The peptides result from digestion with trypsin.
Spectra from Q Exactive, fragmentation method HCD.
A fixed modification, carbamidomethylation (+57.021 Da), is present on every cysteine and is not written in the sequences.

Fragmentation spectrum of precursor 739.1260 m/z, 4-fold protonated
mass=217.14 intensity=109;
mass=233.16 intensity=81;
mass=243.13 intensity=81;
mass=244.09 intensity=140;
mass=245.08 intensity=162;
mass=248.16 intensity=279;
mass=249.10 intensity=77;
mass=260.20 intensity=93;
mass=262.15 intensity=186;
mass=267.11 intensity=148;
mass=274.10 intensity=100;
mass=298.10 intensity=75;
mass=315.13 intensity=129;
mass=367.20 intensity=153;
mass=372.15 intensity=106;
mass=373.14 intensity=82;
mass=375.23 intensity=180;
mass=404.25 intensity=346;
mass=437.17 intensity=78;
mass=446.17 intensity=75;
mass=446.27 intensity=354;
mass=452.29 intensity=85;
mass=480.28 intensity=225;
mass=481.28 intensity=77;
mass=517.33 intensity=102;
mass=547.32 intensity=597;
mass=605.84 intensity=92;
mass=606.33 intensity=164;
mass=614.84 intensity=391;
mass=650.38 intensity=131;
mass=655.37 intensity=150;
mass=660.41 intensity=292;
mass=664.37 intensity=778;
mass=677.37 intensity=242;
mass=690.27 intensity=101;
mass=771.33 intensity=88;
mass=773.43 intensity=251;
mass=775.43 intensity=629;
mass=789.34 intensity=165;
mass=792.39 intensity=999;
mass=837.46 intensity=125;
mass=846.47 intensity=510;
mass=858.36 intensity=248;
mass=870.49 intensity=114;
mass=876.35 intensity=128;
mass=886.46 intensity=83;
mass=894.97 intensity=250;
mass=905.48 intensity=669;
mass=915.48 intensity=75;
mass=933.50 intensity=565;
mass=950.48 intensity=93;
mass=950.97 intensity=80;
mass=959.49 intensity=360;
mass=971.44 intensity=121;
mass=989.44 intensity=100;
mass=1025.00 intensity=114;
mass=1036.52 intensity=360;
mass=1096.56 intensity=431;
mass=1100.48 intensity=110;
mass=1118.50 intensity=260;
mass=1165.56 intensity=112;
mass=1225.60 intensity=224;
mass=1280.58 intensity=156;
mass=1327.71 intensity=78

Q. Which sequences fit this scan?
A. EHLEKPIPVANVFAQDEMIDCIGVTK
Confidence: 0.99

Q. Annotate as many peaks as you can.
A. 792.39 -> y7, 664.37 -> b12^2+, 905.48 -> y8, 614.84 -> b11^2+, 1036.52 -> y9, 959.49 -> b17^2+, 404.25 -> y4, 248.16 -> y2, 773.43 -> b14^2+, 894.97 -> b16^2+, 677.37 -> y6, 606.33 -> b11-17^2+, 245.08 -> int. DE, 1280.58 -> y11, 655.37 -> b12-18^2+, 267.11 -> b2, 244.09 -> int. QD, 315.13 -> int. AQD, 837.46 -> b15^2+, 1025.00 -> b18^2+, 1165.56 -> y10, 517.33 -> y5, 950.48 -> b17-18^2+, 605.84 -> b11-18^2+, 886.46 -> b16-17^2+, 373.14 -> int. QDE, 243.13 -> int. LE, 950.97 -> b17-17^2+, 481.28 -> int. PVANV, 249.10 -> b2-18, 446.17 -> int. DCIG

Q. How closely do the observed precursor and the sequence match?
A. Using the theoretical m/z of 739.1254, one obtains an error of +0.8 ppm.